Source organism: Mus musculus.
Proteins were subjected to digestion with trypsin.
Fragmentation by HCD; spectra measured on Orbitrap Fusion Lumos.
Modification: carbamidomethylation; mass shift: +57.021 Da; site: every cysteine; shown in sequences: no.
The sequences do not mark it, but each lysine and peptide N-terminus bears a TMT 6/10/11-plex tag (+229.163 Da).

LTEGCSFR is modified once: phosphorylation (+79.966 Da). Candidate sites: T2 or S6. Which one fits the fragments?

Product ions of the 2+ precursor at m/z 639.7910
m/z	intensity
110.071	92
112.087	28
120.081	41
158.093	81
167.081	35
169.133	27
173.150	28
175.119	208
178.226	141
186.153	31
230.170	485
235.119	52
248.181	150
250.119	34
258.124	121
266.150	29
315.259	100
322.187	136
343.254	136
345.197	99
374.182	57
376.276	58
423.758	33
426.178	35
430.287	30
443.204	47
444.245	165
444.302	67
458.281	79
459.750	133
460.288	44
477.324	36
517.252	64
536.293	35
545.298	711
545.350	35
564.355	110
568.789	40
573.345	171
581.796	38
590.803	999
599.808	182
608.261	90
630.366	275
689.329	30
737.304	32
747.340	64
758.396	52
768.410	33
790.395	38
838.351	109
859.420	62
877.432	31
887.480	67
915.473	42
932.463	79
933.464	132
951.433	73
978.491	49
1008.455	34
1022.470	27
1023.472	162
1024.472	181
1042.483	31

The site of modification is S6; the peptide is LTEGCS(ph)FR. Take b2 at 444.302, b3 at 573.345 and b4 at 630.366: this evidence fits S6 and not T2.

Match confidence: secure
Ion assignments: 175.12 y1, 322.19 y2, 343.25 b1, 444.30 b2, 573.35 b3, 630.37 b4, 790.40 b5, 158.09 y1-NH3, 608.26 y5-H3PO4, 737.30 y6-H3PO4, 838.35 y7-H3PO4, 859.42 b6-H3PO4, 315.26 a1, 545.35 a3, 590.80 precursor-H3PO4^2, 112.09 imm. R-NH3, 120.08 imm. F, 230.17 cleaved tag